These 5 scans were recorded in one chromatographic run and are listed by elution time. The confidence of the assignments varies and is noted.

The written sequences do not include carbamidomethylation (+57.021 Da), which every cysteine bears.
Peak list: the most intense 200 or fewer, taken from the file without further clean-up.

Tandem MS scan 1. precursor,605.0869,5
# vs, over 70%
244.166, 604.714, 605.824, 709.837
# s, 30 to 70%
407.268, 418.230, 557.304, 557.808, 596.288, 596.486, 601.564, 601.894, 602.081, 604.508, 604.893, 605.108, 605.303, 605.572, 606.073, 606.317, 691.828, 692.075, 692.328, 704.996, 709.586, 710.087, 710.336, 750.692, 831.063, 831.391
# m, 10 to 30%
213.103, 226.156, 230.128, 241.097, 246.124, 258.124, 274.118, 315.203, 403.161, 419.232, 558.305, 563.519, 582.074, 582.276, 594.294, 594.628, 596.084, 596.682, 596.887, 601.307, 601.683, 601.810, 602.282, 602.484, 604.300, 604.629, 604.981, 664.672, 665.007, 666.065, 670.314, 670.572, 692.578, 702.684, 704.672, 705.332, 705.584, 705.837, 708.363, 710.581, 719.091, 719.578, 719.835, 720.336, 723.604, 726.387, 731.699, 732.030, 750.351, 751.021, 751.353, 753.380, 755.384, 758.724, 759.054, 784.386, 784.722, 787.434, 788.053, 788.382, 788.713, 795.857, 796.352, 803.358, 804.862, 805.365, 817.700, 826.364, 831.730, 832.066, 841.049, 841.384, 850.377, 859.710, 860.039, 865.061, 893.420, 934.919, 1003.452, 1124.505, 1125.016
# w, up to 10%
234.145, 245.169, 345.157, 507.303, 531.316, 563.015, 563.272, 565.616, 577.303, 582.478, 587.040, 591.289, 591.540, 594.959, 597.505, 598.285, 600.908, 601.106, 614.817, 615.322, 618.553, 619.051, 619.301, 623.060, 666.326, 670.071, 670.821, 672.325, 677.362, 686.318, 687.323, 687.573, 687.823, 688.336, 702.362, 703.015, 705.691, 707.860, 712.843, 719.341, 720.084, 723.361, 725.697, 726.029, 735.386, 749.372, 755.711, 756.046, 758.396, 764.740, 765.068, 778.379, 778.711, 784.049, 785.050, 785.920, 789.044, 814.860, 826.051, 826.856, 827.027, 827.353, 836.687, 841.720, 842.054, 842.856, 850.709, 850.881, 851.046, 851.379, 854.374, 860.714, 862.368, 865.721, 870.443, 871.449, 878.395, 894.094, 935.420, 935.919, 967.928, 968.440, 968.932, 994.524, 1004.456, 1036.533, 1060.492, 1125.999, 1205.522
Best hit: WASWELHSLRHCDDDGRTENGALAPK (confidence 0.90)
Modifications: only the fixed ones | Bonds covered: 12 of 25 | Protein: Zinc finger protein 24 (ZNF24, P17028) | Observed mass: 3020.398 Da | Order taken from the database: W1-A2, S8-R10, H11-D13, G16-L23, P25-K26
Peak assignments: y2 244.166; y3 315.203; y11 2+ 557.304; y12 2+ 614.817; y13 2+ 672.325; y16 2+ 878.395; y19 3+ 704.672; y20 3+ 750.351; y21 3+ 788.053; y22 3+ 831.063; b2 258.124; b3 345.157; y2-H2O 226.156; a2 230.128; precursor-NH3 5+ 601.683; y2 iso1 245.169; y11 2+ iso1 557.808; y11 2+ iso2 558.305; y12 2+ iso1 615.322; y20 3+ iso1 750.692; y20 3+ iso2 751.021; y20 3+ iso3 751.353; y21 3+ iso1 788.382; y21 3+ iso2 788.713; y21 3+ iso3 789.044; y22 3+ iso1 831.391; y22 3+ iso2 831.730; y22 3+ iso3 832.066

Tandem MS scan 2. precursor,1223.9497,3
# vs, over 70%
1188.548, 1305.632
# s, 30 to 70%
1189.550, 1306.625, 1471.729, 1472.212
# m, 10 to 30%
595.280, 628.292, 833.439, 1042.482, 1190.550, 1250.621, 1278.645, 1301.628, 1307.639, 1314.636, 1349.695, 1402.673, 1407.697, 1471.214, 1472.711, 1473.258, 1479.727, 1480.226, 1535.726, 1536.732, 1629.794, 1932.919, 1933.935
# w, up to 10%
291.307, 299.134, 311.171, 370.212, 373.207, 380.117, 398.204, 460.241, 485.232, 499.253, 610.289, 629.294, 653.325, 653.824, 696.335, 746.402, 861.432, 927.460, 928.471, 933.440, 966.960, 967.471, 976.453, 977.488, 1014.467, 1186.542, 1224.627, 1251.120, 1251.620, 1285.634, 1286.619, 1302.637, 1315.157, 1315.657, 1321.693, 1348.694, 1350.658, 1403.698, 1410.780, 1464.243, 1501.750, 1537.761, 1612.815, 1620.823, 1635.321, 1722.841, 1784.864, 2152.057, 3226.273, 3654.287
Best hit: INSSPNVNTTASGVEDLNIIQVTIPDDDNERLSK as its M+1 isotope (confidence 0.75); alternatively INSSPNVN[Deamidated]TTASGVEDLNIIQVTIPDDDNERLSK (confidence 0.10)
Protein: General transcription factor II-I (GTF2I, P78347) | Observed mass: 3668.827 Da (M+1 peak)
Peak assignments under the best match: y6 746.402; y7 861.432; y8 976.453; y10 1188.548; y11 1301.628; y12 1402.673; y13 1501.750; y14 1629.794; y23 2+ 1285.634; b5 499.253; b9 927.460; b12 1186.542; b6-H2O 595.280; internal SPN 299.134; internal PNV 311.171; internal SPNV 398.204; b9 iso1 928.471; y10 iso1 1189.550; y10 iso2 1190.550; y11 iso1 1302.637

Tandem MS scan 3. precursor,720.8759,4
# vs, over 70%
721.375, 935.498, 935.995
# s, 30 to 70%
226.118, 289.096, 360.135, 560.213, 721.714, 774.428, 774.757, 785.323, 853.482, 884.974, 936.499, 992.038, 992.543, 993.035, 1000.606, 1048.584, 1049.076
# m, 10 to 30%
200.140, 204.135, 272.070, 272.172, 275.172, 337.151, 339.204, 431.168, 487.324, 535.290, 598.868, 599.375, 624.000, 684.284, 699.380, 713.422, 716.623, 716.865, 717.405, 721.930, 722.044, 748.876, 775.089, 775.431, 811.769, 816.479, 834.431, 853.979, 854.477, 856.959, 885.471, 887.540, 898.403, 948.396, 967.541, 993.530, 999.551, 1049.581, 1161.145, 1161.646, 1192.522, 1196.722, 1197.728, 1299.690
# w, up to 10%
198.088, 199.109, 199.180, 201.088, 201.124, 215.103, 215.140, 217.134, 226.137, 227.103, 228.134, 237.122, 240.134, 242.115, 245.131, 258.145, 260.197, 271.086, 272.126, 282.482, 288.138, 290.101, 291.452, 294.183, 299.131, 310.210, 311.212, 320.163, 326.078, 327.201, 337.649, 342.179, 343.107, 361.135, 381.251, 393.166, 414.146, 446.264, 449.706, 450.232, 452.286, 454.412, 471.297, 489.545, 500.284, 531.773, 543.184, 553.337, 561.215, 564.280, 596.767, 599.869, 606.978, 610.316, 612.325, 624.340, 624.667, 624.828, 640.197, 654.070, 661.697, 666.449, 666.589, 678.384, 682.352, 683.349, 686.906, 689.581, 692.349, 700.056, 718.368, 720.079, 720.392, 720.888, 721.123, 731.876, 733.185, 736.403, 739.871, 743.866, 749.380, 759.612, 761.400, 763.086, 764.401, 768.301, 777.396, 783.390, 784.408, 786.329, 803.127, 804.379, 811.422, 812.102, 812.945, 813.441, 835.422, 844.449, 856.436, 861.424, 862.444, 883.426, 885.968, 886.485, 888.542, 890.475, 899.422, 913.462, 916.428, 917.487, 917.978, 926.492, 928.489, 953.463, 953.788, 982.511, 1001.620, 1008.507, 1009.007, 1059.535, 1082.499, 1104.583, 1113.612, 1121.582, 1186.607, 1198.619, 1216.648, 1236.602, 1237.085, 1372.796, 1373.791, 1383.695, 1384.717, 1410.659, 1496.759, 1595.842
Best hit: CQAAEPQIITGSHDTTIRLWDLVAGK (confidence 0.99)
Modifications: only the fixed ones | Bonds covered: 13 of 25 | Protein: Pleiotropic regulator 1 (PLRG1, O43660) | Observed mass: 2879.474 Da | Order taken from the database: C1-Q2, P6-Q7, G11-S12, H13-D14, T15-D21, L22-V23, G25-K26
Peak assignments: y2 204.135; y3 275.172; y5 487.324; y12 1372.796; y12 2+ 686.906; y14 2+ 812.945; y16 2+ 884.974; y17 2+ 935.498; y17 3+ 624.000; y18 2+ 992.038; y18 3+ 661.697; y19 2+ 1048.584; y19 3+ 699.380; y21 2+ 1161.145; y21 3+ 774.428; b2 289.096; b3 360.135; b4 431.168; b5 560.213; b7 785.323; b8 898.403; y3-NH3 258.145; y12-NH3 2+ 678.384; y17-H2O 2+ 926.492; y22-H2O 2+ 1216.648; b2-H2O 271.086; b2-NH3 272.070; b3-NH3 343.107; b4-NH3 414.146; b5-NH3 543.184; b7-NH3 768.301; precursor-NH3 4+ 716.623; internal EP-CO 199.109; internal AE 201.088; internal IT 215.140; internal PQ 226.118; internal EP 227.103; internal VAG 228.134; internal AAE 272.126; internal PQI 339.204; internal PQII 452.286; internal PQIIT 553.337; b2 iso1 290.101; b3 iso1 361.135; b5 iso1 561.215; y21 3+ iso1 774.757; y21 3+ iso2 775.089; b7 iso1 786.329; y14 2+ iso1 813.441; y16 2+ iso1 885.471; y16 2+ iso2 885.968; y17 2+ iso1 935.995; y17 2+ iso2 936.499; y18 2+ iso1 992.543; y21 2+ iso1 1161.646; y12 iso1 1373.791

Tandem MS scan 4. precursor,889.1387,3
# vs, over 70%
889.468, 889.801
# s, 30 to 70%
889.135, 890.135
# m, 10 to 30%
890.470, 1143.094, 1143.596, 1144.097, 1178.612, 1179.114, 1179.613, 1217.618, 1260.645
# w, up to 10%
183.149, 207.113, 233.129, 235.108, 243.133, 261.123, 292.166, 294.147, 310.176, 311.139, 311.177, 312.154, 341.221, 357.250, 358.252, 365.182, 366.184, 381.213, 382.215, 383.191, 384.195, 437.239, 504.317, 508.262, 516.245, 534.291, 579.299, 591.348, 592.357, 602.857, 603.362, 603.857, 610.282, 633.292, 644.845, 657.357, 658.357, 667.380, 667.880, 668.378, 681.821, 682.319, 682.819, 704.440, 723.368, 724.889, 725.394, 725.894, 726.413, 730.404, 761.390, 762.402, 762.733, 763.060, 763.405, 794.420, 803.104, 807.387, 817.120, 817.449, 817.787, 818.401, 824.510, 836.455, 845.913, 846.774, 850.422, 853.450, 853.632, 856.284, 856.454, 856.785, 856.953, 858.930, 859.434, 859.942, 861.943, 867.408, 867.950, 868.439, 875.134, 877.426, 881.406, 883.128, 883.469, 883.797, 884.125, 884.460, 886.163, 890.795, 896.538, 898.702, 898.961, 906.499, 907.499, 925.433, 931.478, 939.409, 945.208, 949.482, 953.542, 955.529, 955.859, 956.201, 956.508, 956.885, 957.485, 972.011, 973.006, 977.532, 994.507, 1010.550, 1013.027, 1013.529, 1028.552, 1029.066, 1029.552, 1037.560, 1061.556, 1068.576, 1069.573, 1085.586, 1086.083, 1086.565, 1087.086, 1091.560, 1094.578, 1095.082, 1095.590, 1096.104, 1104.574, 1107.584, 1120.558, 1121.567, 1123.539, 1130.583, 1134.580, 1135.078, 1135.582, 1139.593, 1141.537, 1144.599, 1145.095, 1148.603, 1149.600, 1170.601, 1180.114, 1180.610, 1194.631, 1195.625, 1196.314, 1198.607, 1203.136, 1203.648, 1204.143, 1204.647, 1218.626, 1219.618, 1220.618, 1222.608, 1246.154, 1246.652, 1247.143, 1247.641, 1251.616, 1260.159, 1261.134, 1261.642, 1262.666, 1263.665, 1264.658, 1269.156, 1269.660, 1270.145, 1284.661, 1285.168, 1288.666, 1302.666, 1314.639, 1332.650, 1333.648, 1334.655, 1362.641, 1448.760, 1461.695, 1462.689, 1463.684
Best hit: PYSEATARLIDDEVRILINDAYK (confidence 0.90)
Modifications: none | Bonds covered: 14 of 22 | Protein: Mitochondrial inner membrane m-AAA protease component AFG3L2 (AFG3L2, Q9Y4W6) | Observed mass: 2664.394 Da | Order taken from the database: S3-E4, A5-D11, V14-R15
Peak assignments: y2 310.176; y3 381.213; y5 610.282; y6 723.368; y7 836.455; y10 2+ 602.857; y11 2+ 667.380; y12 1448.760; y12 2+ 724.889; y19 2+ 1095.082; y21 2+ 1203.136; y22 2+ 1284.661; y22 3+ 856.785; b2 261.123; b11 1217.618; b12 1332.650; b13 1461.695; b15 2+ 858.930; b17 2+ 972.011; b18 2+ 1028.552; b19 2+ 1085.586; b20 2+ 1143.094; b21 2+ 1178.612; b22 2+ 1260.159; y2-H2O 292.166; y19-NH3 2+ 1086.565; y21-NH3 2+ 1194.631; b12-H2O 1314.639; b15-NH3 2+ 850.422; b20-NH3 2+ 1134.580; b22-NH3 2+ 1251.616; a2 233.129; precursor-H2O 3+ 883.128; precursor-NH3 3+ 883.469; precursor 3+ 889.135; internal AY-CO 207.113; internal AY 235.108; internal LIN 341.221; y2 iso1 311.177; y3 iso1 382.215; y10 2+ iso1 603.362; y11 2+ iso1 667.880; y11 2+ iso2 668.378; y12 2+ iso1 725.394; y12 2+ iso2 725.894; b15 2+ iso1 859.434; b15 2+ iso2 859.942; precursor-NH3 3+ iso1 883.797; precursor-NH3 3+ iso2 884.125; precursor-NH3 3+ iso3 884.460; precursor 3+ iso1 889.468; precursor 3+ iso2 889.801; precursor 3+ iso3 890.135; b19 2+ iso1 1086.083; y19 2+ iso1 1095.590; b20-NH3 2+ iso1 1135.078; b20-NH3 2+ iso2 1135.582; b20 2+ iso1 1143.596; b20 2+ iso2 1144.097; b20 2+ iso3 1144.599; b21 2+ iso1 1179.114; b21 2+ iso2 1179.613; b21 2+ iso3 1180.114; y21 2+ iso1 1203.648; y21 2+ iso2 1204.143; y21 2+ iso3 1204.647; b11 iso1 1218.626; y22 2+ iso1 1285.168; b12 iso1 1333.648; b12 iso2 1334.655; b13 iso1 1462.689; b13 iso2 1463.684

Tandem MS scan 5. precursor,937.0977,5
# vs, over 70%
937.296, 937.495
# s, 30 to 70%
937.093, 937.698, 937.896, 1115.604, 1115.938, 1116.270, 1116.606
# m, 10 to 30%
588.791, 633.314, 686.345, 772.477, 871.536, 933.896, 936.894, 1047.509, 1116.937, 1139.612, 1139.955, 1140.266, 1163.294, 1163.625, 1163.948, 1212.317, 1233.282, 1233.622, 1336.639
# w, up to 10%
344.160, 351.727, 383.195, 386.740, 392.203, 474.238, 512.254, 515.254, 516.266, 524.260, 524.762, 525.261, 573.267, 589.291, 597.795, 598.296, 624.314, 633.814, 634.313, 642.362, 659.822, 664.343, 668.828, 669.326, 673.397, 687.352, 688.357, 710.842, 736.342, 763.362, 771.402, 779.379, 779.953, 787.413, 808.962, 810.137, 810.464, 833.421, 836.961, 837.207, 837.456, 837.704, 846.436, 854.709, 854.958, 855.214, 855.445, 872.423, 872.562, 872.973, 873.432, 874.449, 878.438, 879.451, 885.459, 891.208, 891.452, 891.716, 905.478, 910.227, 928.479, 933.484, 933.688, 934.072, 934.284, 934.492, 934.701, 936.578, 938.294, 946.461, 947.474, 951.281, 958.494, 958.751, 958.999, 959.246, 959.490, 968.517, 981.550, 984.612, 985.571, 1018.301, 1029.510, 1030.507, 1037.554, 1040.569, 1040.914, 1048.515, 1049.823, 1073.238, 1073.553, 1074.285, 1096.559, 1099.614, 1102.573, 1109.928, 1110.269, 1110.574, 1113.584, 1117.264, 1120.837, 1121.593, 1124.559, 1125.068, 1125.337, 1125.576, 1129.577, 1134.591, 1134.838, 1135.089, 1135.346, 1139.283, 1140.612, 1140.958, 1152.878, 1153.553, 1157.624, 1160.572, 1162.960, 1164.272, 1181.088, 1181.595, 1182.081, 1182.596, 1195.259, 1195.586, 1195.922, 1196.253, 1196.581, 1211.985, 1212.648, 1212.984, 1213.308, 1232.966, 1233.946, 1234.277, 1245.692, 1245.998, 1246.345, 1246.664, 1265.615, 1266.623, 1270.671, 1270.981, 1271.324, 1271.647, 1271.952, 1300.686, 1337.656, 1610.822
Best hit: ATRDELPYTFAAPESYEELRSLLLGRSMEEQLLVVERIQK as its M+1 isotope (confidence 0.90)
Modifications: none | Bonds covered: 13 of 39 | Protein: Nucleolar protein 14 (NOP14, P78316) | Observed mass: 4680.452 Da (M+1 peak) | Order taken from the database: A1-E5, P13-Q31, E36-K40
Peak assignments: y5 673.397; y6 772.477; y6 2+ 386.740; y7 871.536; y8 984.612; y28 3+ 1115.604; y29 3+ 1139.283; y30 3+ 1162.960; y31 3+ 1211.985; b5 573.267; b6 686.345; b7 2+ 392.203; b8 946.461; b9 1047.509; b9 2+ 524.260; b10 2+ 597.795; b11 1265.615; b11 2+ 633.314; b12 1336.639; b12 2+ 668.828; b31 3+ 1195.259; b32 3+ 1232.966; b7-H2O 2+ 383.195; b9-H2O 1029.510; b9-H2O 2+ 515.254; b10-H2O 2+ 588.791; b11-H2O 2+ 624.314; b12-H2O 2+ 659.822; precursor-NH3 5+ 933.484; precursor 5+ 936.894; b9 2+ iso1 524.762; b9 2+ iso2 525.261; b10-H2O 2+ iso1 589.291; b10 2+ iso1 598.296; b11 2+ iso1 633.814; b11 2+ iso2 634.313; b12 2+ iso1 669.326; b6 iso1 687.352; b6 iso2 688.357; precursor-NH3 5+ iso1 933.688; precursor-NH3 5+ iso2 933.896; precursor 5+ iso1 937.093; precursor 5+ iso2 937.296; precursor 5+ iso3 937.495; b9-H2O iso1 1030.507; b9 iso1 1048.515; y28 3+ iso1 1115.938; y28 3+ iso2 1116.270; y28 3+ iso3 1116.606; y29 3+ iso1 1139.612; y29 3+ iso2 1139.955; y30 3+ iso1 1163.294; y30 3+ iso2 1163.625; b31 3+ iso1 1195.586; b31 3+ iso2 1195.922; b31 3+ iso3 1196.253; y31 3+ iso1 1212.317; y31 3+ iso2 1212.648; y31 3+ iso3 1212.984; b11 iso1 1266.623

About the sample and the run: Sample species: Homo sapiens. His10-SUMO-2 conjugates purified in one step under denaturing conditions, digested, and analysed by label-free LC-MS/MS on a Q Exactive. Sample conditions: strain: U2OS; treatment: hydroxyurea; time: 24 h; extract: His10-SUMO-2 conjugate purification (denaturing). Protease for the digest: trypsin. Method used for fragmentation: HCD.